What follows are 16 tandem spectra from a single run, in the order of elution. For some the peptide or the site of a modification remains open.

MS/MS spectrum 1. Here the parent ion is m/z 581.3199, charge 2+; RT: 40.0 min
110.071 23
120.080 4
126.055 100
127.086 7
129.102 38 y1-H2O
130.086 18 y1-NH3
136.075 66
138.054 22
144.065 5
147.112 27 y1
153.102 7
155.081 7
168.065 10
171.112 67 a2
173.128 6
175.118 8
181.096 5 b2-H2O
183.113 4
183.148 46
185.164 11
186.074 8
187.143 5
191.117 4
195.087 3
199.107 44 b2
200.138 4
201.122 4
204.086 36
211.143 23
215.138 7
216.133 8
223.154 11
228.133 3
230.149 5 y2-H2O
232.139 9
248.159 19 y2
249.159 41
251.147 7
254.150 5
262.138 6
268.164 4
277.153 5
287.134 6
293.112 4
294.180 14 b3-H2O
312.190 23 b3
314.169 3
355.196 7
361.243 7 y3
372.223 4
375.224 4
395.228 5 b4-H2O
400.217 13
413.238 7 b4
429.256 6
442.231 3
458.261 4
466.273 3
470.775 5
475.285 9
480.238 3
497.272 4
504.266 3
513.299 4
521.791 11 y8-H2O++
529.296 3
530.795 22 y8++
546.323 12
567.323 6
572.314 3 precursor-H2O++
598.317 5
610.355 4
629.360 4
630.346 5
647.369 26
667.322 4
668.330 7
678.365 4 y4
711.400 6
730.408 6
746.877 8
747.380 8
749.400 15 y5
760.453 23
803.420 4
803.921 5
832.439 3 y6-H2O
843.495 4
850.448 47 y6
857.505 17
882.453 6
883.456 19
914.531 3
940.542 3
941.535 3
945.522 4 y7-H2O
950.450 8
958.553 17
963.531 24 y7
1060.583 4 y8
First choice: TPLTAN(+203.08)ITK [likely] or TPLT(+203.08)ANITK [unlikely]

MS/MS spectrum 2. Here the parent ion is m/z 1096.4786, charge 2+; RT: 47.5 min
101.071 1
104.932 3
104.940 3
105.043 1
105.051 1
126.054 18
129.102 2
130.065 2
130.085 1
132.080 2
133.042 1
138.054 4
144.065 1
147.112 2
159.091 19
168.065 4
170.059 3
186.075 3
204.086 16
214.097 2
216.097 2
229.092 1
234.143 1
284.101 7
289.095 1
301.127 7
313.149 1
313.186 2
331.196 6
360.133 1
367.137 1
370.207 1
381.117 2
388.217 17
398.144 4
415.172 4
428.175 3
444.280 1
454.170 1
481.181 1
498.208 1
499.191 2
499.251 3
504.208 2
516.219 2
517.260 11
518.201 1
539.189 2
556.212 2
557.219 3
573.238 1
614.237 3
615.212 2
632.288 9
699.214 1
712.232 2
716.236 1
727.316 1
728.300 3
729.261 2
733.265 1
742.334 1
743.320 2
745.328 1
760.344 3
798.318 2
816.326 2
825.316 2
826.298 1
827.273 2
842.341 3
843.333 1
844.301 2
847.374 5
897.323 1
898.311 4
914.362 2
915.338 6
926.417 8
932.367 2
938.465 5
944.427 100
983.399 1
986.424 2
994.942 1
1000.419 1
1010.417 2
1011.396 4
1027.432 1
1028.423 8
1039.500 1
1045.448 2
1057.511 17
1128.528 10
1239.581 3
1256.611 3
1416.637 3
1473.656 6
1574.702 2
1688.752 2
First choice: not identified

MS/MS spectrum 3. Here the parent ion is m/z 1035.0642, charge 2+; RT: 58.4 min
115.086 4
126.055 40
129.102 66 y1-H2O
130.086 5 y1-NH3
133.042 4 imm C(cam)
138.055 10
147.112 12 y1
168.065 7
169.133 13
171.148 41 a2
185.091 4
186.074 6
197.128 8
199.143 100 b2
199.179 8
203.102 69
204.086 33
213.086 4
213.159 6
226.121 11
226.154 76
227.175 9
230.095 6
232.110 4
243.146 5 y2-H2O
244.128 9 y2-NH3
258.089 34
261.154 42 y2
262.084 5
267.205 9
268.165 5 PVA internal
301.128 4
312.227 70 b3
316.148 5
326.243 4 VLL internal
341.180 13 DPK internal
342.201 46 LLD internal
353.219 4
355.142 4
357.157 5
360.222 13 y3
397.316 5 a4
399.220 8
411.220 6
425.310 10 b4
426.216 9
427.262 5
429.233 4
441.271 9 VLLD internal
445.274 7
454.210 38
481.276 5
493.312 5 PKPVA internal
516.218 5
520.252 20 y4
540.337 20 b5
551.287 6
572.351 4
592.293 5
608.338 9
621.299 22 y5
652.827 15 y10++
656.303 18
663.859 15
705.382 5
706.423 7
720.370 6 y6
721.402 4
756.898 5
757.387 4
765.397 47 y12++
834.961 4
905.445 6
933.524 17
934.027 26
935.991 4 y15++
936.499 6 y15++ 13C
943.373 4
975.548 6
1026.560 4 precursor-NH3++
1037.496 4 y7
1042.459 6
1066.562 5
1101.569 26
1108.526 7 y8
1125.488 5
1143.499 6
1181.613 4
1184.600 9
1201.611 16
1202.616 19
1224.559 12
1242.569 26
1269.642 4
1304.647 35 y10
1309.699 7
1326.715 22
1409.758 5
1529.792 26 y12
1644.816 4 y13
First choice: VVLLDPKPVAN(+203.08)VTC(+57.02)VNK [probable]
Monoisotopic mass: 2068.1238 Da

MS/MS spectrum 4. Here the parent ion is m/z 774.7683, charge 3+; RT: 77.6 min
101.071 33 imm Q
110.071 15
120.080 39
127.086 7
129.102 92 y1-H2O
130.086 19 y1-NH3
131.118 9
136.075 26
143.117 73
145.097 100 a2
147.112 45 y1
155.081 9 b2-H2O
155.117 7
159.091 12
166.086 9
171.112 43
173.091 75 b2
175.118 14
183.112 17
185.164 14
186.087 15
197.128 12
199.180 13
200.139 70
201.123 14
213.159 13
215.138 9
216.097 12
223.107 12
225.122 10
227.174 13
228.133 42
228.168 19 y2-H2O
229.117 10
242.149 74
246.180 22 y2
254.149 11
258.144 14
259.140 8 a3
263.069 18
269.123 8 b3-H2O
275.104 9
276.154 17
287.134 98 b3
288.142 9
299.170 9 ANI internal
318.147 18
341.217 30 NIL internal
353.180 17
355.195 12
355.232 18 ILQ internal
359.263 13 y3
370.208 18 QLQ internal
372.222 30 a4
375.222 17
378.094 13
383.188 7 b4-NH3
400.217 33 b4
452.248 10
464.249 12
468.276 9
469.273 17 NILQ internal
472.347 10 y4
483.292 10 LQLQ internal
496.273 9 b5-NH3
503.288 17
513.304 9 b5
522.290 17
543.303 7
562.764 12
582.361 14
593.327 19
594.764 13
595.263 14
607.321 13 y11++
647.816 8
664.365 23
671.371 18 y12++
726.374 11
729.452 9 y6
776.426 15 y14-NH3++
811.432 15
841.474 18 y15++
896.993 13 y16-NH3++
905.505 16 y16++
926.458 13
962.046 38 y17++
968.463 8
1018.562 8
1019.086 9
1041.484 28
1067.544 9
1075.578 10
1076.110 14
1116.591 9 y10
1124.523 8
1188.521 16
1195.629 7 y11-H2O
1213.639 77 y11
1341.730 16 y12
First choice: TANILQLQVKPSANDQELLVK [confident]
Monoisotopic mass: 2321.2955 Da; Cleavage: one end was not made by the enzyme

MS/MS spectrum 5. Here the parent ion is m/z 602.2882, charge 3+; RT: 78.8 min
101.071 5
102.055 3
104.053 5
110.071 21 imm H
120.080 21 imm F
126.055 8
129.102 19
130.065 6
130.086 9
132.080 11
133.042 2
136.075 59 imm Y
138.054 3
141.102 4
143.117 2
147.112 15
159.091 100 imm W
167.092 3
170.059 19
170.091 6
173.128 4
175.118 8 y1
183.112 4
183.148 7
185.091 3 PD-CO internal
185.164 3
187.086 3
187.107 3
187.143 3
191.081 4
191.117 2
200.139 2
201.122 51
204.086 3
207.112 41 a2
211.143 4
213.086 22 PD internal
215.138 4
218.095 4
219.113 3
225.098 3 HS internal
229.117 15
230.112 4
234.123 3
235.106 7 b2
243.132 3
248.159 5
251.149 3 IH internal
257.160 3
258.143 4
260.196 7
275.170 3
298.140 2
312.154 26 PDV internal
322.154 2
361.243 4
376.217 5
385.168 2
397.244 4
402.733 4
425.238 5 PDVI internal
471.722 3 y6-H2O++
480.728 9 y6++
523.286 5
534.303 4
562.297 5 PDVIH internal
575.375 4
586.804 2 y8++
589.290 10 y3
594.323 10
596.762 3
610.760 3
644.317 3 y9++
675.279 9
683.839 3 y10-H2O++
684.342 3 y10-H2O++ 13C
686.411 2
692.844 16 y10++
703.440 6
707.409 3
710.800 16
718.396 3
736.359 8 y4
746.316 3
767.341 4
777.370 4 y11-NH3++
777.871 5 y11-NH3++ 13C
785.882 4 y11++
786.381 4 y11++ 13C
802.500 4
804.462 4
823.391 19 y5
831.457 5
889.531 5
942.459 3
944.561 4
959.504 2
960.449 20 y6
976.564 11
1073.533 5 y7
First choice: AYWPDVIHSFPN(+203.08)R [probable]
Monoisotopic mass: 1803.8580 Da

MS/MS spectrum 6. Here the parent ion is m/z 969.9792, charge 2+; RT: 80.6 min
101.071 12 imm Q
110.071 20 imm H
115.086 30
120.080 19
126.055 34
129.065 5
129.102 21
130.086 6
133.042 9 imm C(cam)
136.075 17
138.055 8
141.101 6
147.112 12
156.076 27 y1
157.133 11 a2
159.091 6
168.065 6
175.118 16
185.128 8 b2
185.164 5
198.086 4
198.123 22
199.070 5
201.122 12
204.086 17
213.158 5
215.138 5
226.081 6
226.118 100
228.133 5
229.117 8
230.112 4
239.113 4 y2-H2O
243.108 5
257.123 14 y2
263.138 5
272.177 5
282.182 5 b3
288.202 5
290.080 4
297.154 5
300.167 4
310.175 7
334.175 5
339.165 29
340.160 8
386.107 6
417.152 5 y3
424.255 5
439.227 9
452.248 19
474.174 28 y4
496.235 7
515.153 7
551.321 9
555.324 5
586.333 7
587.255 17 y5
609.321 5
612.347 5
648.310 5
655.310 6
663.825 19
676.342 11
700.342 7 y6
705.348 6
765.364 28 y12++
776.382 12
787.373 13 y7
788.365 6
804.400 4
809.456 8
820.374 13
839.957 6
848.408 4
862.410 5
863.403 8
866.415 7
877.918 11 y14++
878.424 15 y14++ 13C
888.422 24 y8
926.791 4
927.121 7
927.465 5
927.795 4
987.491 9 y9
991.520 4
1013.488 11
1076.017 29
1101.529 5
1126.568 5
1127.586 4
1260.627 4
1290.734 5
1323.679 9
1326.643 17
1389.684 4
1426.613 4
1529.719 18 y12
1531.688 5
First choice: ALPQPQN(+203.08)VTSLLGC(+57.02)TH [possible]

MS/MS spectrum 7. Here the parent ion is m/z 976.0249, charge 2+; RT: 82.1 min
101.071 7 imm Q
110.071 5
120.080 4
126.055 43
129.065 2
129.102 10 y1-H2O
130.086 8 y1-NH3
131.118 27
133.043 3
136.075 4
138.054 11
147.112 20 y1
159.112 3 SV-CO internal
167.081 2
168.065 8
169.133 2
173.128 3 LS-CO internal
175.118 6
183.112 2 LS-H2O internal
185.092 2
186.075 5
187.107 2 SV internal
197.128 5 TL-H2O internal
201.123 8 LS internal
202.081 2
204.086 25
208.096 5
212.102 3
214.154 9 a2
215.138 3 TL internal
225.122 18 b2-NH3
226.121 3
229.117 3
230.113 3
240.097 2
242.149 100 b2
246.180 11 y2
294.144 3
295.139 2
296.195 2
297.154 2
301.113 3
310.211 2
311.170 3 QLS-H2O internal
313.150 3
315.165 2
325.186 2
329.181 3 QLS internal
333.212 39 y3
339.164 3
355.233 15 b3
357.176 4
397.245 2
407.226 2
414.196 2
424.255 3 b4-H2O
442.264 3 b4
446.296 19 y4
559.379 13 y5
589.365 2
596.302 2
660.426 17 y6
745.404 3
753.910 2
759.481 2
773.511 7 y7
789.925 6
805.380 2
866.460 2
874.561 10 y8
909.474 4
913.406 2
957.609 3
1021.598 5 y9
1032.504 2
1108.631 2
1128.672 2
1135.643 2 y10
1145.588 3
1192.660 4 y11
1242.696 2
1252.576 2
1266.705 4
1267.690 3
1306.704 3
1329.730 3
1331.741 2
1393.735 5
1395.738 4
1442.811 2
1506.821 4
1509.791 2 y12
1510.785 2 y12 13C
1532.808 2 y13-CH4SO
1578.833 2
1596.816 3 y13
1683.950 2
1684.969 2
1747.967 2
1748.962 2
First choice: LQLSN(+203.08)GNM(+15.99)TLTLLSVK [possible] or LQLSNGN(+203.08)M(+15.99)TLTLLSVK [possible]

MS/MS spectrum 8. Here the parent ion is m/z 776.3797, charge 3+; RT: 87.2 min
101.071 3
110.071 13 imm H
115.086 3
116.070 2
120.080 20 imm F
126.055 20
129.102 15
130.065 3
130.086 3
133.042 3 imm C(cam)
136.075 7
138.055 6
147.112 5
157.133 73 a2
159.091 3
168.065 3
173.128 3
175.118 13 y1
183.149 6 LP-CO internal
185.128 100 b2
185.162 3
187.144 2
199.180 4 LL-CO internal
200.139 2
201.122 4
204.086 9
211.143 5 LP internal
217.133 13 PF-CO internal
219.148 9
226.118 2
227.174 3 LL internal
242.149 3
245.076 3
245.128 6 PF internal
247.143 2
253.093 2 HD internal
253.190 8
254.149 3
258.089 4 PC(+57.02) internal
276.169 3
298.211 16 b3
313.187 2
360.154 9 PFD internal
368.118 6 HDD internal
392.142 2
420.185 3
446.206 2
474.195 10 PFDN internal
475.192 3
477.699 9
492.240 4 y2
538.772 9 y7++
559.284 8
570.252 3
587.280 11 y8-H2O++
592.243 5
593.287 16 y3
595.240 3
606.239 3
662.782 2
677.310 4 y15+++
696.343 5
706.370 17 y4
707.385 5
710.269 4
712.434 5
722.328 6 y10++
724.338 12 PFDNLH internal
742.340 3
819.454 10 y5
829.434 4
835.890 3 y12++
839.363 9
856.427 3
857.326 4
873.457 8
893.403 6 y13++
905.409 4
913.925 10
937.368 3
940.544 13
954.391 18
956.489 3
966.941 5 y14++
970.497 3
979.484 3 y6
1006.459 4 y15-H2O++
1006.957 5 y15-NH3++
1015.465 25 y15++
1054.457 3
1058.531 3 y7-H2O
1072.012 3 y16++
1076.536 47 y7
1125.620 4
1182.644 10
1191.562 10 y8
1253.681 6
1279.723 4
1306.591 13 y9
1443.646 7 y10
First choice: ALLPFDNLHDDPC(+57.02)LLTN(+203.08)R [probable]
Monoisotopic mass: 2326.1263 Da

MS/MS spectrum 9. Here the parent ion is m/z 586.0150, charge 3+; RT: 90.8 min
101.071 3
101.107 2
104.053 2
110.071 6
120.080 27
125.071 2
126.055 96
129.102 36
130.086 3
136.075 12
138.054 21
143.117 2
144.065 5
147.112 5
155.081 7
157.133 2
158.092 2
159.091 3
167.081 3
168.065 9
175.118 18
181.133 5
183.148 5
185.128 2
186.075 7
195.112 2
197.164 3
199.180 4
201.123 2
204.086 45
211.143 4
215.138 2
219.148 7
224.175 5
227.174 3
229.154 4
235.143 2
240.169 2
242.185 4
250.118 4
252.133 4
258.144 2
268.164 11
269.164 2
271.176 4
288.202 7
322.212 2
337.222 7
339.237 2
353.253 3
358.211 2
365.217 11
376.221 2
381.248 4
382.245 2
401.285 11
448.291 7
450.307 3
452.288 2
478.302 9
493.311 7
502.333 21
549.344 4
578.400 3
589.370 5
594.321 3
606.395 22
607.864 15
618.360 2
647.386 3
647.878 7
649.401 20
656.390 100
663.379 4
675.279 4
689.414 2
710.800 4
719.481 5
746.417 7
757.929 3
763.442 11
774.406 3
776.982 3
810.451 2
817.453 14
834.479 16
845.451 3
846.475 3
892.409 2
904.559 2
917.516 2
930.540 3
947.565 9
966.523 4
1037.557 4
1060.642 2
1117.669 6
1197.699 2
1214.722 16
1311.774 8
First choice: no peptide assigned

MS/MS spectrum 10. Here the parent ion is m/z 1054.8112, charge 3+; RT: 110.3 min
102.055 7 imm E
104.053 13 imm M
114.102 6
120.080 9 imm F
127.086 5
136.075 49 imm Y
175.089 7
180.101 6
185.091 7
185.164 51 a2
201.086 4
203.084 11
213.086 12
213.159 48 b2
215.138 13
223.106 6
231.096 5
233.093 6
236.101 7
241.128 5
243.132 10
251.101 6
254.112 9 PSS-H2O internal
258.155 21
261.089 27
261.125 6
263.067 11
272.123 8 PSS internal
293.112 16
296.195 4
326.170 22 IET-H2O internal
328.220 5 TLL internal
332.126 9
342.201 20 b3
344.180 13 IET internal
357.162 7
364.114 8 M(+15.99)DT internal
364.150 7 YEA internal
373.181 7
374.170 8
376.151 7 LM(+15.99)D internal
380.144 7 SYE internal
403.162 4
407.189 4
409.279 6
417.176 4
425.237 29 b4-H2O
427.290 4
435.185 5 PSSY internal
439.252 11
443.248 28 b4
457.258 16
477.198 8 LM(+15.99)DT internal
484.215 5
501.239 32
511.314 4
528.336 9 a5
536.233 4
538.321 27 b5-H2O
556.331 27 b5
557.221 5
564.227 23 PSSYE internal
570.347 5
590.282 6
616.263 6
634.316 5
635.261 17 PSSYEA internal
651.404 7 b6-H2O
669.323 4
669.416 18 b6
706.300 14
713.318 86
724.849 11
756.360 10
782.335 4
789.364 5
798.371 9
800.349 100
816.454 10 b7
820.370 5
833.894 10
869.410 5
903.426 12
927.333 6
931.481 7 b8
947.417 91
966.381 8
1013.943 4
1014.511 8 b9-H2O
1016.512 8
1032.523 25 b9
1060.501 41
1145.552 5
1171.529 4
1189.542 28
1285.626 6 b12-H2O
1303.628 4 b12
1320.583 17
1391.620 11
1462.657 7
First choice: VIETLLM(+15.99)DTPSSYEAAM(+57.02)ELFSPDQDMR [unlikely] or VIETLLM(+15.99)DTPSSYEAAME(+57.02)LFSPDQDMR [unlikely]

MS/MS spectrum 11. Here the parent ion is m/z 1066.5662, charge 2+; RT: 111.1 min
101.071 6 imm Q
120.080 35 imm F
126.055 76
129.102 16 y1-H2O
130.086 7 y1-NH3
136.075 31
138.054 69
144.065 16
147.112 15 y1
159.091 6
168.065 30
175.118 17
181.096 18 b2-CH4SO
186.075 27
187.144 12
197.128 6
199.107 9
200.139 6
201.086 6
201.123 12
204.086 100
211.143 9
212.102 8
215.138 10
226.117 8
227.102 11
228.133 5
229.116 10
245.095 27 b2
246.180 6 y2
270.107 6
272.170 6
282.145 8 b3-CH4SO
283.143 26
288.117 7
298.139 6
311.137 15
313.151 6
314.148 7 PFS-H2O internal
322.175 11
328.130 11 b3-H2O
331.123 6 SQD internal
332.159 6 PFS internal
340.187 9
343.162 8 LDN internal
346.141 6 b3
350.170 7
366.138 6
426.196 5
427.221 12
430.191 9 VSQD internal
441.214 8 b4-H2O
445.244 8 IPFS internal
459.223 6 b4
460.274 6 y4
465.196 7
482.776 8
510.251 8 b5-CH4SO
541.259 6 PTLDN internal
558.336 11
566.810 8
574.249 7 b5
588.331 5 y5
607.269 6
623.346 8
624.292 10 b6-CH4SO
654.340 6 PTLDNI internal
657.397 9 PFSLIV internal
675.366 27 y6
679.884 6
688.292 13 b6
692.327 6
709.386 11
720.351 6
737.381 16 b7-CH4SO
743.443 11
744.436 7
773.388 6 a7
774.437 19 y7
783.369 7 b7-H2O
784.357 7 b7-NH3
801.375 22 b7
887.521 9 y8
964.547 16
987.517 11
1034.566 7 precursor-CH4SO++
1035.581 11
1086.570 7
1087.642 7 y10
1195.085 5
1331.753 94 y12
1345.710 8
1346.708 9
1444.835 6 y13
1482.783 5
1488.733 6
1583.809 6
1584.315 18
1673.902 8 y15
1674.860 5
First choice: M(+15.99)PTLDNIPFSLIVSQDVVK [probable]
Monoisotopic mass: 2131.1235 Da; Cleavage: one end was not made by the enzyme

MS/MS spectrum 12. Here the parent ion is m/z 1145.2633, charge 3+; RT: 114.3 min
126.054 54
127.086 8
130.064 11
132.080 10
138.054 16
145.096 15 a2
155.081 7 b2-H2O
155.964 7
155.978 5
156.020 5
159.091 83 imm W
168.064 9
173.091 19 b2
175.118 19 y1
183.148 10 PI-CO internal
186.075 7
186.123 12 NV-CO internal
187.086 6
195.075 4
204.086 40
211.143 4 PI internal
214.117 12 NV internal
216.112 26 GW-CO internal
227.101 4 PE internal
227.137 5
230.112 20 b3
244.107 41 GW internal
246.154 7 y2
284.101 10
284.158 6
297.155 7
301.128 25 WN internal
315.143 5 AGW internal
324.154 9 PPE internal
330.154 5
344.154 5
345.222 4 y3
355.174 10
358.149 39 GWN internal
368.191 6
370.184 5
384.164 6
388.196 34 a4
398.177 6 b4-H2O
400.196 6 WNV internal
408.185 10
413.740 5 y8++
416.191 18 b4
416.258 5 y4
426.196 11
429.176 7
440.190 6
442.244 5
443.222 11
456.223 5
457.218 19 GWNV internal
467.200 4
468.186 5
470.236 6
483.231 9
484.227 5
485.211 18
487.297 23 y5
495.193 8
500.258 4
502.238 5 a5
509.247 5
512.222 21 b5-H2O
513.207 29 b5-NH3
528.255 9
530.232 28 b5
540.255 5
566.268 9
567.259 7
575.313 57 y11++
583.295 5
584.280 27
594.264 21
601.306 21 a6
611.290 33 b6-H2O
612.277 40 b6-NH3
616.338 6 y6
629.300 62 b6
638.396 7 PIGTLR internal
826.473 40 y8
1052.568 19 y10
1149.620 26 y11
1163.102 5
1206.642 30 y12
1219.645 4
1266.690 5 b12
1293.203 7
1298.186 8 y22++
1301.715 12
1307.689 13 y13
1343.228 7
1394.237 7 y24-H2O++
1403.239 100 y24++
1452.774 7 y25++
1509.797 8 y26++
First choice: TAGWNVPIGTLRPFLN(+203.08)WTGPPEPIEAAVAR [likely]

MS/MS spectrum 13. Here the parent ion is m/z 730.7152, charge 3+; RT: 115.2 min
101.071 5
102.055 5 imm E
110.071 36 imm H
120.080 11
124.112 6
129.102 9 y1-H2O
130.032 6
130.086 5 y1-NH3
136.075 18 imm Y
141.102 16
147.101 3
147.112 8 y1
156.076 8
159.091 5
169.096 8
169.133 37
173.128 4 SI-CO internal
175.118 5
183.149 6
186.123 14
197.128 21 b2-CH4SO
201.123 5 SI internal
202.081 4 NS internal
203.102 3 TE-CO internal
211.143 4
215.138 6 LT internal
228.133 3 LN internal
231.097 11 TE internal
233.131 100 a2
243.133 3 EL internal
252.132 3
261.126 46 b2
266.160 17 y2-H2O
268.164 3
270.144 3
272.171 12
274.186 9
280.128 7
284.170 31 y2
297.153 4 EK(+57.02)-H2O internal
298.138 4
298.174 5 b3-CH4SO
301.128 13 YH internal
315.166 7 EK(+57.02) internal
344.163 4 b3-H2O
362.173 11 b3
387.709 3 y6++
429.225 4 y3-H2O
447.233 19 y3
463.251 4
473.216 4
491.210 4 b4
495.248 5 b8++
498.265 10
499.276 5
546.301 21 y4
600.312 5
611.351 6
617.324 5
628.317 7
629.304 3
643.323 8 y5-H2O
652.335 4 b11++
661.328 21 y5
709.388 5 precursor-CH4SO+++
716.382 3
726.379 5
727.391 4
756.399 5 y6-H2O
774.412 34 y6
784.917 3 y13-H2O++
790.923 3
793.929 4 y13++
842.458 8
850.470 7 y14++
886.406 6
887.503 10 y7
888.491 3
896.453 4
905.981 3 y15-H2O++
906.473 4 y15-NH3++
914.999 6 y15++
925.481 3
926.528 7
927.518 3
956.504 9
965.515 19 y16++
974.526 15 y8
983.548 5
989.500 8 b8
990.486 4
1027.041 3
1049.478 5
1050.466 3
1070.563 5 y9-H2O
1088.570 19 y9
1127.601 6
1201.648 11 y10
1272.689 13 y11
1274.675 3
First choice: M(+15.99)LTELEK(+57.02)ALNSIIDVYHK [possible] or M(+15.99)LTELE(+57.02)KALNSIIDVYHK [unlikely]

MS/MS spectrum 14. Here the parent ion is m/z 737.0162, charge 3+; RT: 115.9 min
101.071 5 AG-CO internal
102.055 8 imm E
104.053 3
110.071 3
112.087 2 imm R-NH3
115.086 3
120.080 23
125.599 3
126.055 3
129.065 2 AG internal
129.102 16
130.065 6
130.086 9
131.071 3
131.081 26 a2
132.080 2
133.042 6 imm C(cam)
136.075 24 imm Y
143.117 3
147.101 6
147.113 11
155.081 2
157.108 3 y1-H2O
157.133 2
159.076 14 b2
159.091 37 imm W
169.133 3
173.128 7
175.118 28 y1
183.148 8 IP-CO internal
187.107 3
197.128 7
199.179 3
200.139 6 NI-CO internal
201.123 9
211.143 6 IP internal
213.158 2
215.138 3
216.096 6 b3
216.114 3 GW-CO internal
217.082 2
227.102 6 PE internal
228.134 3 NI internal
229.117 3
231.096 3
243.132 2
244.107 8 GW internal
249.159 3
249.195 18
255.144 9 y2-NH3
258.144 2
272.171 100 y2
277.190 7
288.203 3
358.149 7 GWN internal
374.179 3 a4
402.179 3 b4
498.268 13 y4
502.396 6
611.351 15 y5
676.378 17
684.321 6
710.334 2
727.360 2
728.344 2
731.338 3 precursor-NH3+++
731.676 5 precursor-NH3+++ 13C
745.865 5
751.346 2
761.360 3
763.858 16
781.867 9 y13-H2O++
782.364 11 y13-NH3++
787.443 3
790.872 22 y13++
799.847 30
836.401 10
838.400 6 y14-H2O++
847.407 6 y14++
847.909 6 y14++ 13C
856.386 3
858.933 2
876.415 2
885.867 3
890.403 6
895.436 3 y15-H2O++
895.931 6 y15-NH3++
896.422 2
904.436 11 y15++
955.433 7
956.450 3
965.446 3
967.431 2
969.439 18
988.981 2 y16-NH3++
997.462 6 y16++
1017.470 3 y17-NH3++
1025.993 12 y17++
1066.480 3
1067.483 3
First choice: SAGWNIPIGLLYC(+57.02)DLPEPR with a calcium ion in place of two protons (+37.947 Da) (unlocalised) [probable]

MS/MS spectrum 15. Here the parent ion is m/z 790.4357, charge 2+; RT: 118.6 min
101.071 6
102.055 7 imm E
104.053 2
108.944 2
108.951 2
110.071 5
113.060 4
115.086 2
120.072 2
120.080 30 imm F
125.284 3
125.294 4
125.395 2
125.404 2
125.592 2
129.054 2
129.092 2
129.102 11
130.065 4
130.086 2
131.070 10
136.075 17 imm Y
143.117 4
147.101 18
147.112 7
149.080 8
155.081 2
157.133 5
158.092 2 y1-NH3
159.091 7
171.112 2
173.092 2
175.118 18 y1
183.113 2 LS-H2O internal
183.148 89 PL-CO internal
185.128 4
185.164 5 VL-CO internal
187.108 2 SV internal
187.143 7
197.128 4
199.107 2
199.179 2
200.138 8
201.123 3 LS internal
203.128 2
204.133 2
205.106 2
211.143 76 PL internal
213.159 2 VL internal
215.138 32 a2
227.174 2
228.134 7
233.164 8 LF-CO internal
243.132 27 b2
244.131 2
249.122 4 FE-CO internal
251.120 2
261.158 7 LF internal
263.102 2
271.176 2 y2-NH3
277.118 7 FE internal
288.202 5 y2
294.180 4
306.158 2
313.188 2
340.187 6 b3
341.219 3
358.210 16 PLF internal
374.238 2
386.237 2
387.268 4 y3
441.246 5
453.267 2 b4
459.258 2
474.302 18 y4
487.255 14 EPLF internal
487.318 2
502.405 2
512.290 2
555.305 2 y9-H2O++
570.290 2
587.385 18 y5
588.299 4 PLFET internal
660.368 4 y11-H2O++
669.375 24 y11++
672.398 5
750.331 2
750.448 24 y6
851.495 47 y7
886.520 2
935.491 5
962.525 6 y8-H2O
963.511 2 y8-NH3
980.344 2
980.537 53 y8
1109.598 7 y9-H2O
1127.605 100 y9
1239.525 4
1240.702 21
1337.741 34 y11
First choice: LEPLFETYLSVLR [confident]
Monoisotopic mass: 1578.8657 Da; Cleavage: one end was not made by the enzyme

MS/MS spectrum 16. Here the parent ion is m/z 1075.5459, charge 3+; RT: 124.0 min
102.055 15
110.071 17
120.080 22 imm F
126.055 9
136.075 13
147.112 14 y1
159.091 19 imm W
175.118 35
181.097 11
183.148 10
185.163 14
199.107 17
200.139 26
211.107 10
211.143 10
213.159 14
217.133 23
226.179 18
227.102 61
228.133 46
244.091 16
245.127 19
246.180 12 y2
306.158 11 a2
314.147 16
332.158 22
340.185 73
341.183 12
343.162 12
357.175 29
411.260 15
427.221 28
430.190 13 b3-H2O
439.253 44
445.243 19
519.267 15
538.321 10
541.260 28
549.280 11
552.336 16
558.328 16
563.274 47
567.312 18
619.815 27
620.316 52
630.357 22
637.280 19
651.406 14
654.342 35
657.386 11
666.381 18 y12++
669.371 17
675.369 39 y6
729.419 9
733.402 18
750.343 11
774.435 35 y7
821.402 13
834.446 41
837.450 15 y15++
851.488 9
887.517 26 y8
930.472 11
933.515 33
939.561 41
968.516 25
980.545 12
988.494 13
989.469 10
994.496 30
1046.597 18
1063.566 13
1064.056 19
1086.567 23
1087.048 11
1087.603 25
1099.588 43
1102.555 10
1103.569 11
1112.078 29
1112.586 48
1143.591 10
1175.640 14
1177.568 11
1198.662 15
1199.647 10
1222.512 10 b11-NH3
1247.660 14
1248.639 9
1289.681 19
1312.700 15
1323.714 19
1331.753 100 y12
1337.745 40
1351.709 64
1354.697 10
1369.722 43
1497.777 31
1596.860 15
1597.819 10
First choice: WFNNSAASLTM(+15.99)PTLDNIPFSLIVSQDVVK selected as M+1 [likely] or W(+15.99)FNNSAASLTMPTLDNIPFSLIVSQDVVK selected as M+1 [unlikely]

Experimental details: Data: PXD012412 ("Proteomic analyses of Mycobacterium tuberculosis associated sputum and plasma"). The study covers Mycobacterium tuberculosis and Homo sapiens. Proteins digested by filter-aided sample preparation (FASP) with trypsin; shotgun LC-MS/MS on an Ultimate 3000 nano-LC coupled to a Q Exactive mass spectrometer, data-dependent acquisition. Sample conditions: extract: FASP tryptic digest. Digestion enzyme: trypsin. The mass spectrometer used was Q Exactive, with HCD as the fragmentation method.